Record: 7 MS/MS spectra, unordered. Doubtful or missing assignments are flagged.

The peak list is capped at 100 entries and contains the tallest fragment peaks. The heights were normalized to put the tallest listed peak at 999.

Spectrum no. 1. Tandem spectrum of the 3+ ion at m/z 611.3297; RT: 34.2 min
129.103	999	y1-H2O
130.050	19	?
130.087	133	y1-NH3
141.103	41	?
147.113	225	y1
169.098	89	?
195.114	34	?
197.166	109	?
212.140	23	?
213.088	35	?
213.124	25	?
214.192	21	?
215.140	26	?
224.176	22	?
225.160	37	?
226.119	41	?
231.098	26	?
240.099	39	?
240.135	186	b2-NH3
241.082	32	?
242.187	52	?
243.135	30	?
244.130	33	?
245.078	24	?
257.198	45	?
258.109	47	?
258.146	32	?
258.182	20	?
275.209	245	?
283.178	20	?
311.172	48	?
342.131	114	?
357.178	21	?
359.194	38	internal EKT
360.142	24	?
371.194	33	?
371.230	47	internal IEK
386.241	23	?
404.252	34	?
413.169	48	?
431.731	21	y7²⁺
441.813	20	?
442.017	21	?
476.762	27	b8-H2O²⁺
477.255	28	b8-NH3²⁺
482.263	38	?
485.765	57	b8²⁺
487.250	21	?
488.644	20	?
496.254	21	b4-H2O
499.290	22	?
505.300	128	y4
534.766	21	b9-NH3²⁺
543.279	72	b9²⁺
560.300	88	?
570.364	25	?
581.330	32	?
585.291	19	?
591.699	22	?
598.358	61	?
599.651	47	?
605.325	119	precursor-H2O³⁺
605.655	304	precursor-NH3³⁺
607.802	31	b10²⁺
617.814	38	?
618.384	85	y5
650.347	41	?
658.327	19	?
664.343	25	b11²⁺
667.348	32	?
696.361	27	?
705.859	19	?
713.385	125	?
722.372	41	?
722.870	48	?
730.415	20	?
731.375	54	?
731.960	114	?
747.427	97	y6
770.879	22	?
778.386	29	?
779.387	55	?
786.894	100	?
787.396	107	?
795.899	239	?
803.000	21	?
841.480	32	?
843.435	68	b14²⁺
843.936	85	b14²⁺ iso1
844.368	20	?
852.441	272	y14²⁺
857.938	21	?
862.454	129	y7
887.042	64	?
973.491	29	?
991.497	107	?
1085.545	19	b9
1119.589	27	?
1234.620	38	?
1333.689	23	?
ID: KQQEE(+14.02)TLVDEIEKTK
Certainty: 0.30
Competing matches: KQQE(+14.02)ETLVDEIEKTK (0.05)
The doubt is over which residue is modified.

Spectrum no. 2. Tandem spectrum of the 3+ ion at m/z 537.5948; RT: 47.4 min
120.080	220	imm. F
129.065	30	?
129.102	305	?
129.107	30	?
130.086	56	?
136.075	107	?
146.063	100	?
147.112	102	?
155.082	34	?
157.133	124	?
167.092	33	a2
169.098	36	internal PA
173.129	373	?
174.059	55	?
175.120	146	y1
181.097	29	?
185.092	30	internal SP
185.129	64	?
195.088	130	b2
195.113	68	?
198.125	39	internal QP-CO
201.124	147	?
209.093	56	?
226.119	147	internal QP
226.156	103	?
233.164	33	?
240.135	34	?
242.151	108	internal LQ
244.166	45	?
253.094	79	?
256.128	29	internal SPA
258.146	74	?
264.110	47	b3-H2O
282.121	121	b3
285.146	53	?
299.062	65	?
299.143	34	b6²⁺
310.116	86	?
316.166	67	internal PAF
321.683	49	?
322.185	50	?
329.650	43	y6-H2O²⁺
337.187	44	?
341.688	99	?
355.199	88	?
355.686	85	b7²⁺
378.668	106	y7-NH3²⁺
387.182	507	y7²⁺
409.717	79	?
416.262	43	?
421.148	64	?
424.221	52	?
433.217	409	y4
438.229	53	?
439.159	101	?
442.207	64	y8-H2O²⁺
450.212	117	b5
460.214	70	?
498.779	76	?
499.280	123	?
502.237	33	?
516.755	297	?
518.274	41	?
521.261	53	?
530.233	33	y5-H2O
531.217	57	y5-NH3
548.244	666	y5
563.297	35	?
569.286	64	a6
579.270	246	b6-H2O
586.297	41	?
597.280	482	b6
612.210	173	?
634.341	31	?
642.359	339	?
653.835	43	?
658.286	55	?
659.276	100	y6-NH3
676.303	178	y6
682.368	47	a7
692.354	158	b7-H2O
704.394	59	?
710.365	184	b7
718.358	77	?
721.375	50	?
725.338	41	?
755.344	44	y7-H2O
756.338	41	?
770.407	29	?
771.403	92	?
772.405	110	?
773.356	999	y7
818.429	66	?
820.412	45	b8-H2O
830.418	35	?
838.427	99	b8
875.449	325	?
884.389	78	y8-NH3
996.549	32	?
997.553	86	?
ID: GHSPAFLQPQN(+0.98)GNSR
Certainty: 0.99

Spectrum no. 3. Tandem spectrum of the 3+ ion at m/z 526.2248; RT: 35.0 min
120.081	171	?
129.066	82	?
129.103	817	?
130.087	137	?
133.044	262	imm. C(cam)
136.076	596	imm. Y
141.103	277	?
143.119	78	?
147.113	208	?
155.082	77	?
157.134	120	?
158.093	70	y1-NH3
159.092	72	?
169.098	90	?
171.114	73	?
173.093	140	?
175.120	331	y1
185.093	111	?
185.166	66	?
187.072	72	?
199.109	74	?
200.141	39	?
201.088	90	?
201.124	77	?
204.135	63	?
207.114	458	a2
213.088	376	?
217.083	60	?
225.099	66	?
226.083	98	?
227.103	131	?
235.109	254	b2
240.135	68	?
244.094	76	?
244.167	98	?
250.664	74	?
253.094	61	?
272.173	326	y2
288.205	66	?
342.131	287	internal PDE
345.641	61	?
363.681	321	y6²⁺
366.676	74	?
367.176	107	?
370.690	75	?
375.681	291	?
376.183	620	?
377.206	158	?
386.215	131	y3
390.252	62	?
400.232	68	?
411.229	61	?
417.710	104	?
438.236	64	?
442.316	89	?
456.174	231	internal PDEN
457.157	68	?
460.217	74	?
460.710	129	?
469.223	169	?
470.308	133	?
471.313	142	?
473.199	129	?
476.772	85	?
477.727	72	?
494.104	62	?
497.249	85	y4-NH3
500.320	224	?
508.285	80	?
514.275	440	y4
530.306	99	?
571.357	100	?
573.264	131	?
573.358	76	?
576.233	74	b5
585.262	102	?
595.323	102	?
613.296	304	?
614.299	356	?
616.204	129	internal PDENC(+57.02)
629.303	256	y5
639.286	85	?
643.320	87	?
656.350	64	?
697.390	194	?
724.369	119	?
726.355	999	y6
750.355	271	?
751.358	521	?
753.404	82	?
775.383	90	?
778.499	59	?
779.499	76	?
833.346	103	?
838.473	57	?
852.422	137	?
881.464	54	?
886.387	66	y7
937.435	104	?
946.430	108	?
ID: YAPDENC(+57.02)PDQNPR via the M+1 peak
Certainty: 0.99

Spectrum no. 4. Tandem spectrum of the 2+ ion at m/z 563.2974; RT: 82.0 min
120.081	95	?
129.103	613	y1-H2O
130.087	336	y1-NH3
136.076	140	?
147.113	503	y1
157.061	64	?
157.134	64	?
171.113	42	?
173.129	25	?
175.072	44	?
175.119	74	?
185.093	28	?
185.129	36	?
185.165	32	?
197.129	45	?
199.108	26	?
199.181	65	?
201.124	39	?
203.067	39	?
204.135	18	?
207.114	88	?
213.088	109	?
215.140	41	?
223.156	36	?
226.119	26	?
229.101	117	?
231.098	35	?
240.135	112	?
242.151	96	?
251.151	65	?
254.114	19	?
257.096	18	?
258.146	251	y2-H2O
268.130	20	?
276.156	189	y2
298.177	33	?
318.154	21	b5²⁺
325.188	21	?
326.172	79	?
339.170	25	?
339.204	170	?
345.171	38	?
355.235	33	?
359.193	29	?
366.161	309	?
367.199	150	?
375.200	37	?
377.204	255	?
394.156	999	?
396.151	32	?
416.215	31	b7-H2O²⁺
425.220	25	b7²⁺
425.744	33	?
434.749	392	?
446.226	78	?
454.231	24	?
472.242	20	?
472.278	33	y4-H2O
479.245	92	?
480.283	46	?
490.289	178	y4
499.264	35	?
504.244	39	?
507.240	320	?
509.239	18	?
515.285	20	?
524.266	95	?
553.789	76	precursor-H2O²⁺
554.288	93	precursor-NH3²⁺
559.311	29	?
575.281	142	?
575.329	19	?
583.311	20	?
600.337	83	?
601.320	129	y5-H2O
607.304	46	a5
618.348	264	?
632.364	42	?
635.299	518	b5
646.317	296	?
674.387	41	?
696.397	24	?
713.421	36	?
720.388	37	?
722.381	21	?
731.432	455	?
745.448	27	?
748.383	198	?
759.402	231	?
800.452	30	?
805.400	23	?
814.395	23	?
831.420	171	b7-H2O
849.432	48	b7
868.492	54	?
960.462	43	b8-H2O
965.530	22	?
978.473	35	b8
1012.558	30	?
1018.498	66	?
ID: KMVM(+15.99)ETIEK via the M+1 peak
Certainty: 0.50
Competing matches: KM(+15.99)VMETIEK via the M+1 peak (0.10); KM(+15.99)VMEITEK via the M+1 peak (0.10)

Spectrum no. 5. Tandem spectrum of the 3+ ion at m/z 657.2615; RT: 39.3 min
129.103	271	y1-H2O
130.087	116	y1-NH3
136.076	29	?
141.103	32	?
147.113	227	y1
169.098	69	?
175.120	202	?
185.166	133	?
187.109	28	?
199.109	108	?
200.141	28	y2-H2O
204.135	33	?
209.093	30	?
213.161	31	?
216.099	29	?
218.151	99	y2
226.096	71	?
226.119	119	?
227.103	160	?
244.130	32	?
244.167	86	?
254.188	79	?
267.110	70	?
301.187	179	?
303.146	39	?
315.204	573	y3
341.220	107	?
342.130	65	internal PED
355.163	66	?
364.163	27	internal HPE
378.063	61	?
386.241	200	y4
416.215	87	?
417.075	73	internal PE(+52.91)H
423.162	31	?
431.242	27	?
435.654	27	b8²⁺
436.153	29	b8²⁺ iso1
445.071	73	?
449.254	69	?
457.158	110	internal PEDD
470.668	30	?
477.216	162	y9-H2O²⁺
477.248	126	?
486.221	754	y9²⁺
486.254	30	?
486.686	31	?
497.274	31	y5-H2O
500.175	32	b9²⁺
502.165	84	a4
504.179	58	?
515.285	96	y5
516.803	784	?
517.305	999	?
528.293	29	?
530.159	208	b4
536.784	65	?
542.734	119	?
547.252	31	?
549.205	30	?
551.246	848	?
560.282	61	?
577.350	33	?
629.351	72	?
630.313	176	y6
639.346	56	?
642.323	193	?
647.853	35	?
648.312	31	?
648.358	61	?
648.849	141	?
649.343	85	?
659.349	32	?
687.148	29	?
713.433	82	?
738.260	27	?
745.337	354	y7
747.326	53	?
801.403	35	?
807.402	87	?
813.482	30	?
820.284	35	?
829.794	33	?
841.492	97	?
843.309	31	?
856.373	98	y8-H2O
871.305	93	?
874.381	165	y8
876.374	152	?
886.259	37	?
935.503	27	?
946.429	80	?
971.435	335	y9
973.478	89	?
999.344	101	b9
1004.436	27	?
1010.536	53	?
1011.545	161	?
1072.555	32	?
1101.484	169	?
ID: LPEHPEGGEPEDDEAPAK, carrying an iron(III) ion in place of three protons (+52.911 Da) at an undetermined site
Certainty: 0.90

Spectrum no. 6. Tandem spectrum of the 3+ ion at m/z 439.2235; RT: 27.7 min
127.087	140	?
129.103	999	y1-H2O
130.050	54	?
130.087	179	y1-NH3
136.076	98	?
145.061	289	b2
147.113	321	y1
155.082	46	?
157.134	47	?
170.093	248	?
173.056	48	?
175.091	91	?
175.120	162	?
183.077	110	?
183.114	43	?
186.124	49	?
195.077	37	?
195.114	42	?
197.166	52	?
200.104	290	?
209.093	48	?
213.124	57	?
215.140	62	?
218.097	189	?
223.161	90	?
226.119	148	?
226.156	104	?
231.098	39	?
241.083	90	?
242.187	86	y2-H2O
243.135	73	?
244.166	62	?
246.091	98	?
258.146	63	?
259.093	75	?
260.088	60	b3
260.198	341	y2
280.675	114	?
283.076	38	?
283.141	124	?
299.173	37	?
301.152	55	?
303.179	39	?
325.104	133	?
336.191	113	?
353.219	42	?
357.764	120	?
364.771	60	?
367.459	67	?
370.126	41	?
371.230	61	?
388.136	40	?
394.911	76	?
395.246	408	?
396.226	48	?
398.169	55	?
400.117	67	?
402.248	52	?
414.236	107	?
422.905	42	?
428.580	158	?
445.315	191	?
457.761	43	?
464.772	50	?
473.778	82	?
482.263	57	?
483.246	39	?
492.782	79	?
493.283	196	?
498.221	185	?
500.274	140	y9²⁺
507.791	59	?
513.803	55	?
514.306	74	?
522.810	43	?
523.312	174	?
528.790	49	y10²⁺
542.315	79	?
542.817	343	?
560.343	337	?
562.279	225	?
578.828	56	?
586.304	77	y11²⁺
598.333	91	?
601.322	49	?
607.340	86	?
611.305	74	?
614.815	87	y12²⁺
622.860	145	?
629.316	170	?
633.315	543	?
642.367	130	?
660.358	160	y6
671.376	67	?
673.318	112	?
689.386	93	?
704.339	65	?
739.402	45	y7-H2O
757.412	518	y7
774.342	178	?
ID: SGN(+0.98)GNKPPSTDLK
Certainty: 0.99

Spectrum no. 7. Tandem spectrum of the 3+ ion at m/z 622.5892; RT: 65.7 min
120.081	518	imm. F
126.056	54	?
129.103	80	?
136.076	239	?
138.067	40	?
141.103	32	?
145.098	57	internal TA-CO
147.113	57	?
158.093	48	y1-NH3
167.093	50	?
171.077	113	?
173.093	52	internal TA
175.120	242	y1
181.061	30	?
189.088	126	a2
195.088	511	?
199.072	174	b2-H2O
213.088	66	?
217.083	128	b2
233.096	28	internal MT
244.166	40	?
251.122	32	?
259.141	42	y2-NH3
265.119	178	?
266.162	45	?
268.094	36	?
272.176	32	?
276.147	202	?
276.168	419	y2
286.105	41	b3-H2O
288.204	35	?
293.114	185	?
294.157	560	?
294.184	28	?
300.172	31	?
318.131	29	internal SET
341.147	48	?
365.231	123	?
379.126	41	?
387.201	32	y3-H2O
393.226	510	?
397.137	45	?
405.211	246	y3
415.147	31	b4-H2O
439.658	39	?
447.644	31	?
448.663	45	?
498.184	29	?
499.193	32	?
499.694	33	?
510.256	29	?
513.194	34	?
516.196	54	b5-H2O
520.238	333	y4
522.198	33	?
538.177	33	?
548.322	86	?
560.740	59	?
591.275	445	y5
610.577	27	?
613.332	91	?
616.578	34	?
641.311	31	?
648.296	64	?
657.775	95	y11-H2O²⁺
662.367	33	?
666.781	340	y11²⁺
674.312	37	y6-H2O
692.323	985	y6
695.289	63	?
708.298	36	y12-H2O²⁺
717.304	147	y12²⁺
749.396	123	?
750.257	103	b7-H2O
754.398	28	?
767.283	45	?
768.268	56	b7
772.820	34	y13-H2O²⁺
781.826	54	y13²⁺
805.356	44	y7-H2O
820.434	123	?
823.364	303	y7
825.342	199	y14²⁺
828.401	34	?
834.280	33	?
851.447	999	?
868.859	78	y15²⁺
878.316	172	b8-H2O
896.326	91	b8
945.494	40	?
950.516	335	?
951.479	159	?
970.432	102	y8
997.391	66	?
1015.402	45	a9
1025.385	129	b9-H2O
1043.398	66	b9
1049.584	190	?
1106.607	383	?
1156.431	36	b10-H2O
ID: ESSETPDQFMTADETR with a sodium ion in place of a proton (+21.982 Da) (unlocalised)
Certainty: 0.90

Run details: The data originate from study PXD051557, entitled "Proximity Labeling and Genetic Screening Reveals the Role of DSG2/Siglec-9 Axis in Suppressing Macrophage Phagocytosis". Sampled organism(s): Homo sapiens. The sample: strain: A375 melanoma cell line; material: cells; extract: streptavidin enrichment of biotinylated proteins. The protein sample was treated with trypsin for digestion. Measured on Q Exactive (HCD).